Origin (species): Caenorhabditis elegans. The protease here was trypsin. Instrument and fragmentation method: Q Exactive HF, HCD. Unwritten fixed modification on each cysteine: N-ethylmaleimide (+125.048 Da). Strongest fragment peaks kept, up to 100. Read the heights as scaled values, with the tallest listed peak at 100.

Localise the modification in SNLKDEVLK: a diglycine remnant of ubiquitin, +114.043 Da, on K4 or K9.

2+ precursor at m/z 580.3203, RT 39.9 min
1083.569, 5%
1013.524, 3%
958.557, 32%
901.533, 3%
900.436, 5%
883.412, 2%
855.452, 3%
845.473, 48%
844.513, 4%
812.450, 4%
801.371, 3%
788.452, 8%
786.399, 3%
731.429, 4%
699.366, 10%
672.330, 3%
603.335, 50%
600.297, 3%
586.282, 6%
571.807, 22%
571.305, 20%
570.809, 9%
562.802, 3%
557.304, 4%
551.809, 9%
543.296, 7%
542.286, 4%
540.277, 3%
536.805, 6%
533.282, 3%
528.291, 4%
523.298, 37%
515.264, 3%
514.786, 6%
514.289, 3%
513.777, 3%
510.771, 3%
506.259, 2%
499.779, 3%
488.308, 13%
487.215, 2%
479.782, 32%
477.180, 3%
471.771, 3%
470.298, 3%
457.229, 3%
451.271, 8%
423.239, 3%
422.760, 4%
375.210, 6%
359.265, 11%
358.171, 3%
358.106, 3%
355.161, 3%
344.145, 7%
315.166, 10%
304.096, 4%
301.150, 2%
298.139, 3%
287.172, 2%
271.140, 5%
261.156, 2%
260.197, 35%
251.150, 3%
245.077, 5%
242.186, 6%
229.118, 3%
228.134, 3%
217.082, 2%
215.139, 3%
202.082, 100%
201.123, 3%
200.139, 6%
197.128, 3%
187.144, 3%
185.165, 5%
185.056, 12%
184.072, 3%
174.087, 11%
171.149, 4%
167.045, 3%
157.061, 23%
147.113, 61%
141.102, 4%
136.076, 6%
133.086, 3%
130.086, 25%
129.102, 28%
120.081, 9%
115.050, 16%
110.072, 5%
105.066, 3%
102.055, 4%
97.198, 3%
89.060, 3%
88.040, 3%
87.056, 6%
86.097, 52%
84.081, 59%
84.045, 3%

y1 at 147.113, y2 at 260.197 and y5 at 603.335 can be explained by K4 but not by K9. The site of modification is K4; the peptide is SNLK(gg)DEVLK.

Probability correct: 99%
Ion assignments:
- 147.113: y1
- 260.197: y2
- 359.265: y3
- 488.308: y4
- 603.335: y5
- 845.473: y6
- 423.239: y6(2+)
- 958.557: y7
- 479.782: y7(2+)
- 536.805: y8(2+)
- 202.082: b2
- 315.166: b3
- 557.304: b4
- 672.330: b5
- 801.371: b6
- 900.436: b7
- 1013.524: b8
- 129.102: y1-18
- 130.086: y1-17
- 242.186: y2-18
- 470.298: y4-18
- 528.291: y8-17(2+)
- 184.072: b2-18
- 185.056: b2-17
- 298.139: b3-17
- 540.277: b4-17
- 883.412: b7-17
- 174.087: a2
- 287.172: a3
- 571.807: prec-17(2+)
- 200.139: int(NL-28)
- 201.123: int(EV-28)
- 217.082: int(DE-28)
- 228.134: int(NL)
- 229.118: int(EV)
- 245.077: int(DE)
- 344.145: int(DEV)
- 358.171: int(K(gg)D)
- 457.229: int(DEVL)
- 487.215: int(K(gg)DE)
- 586.282: int(K(gg)DEV)
- 600.297: int(LK(gg)DE)
- 84.045: imm. E-18
- 84.081: imm. K-17
- 86.097: imm. L/I
- 87.056: imm. N
- 88.040: imm. D
- 102.055: imm. E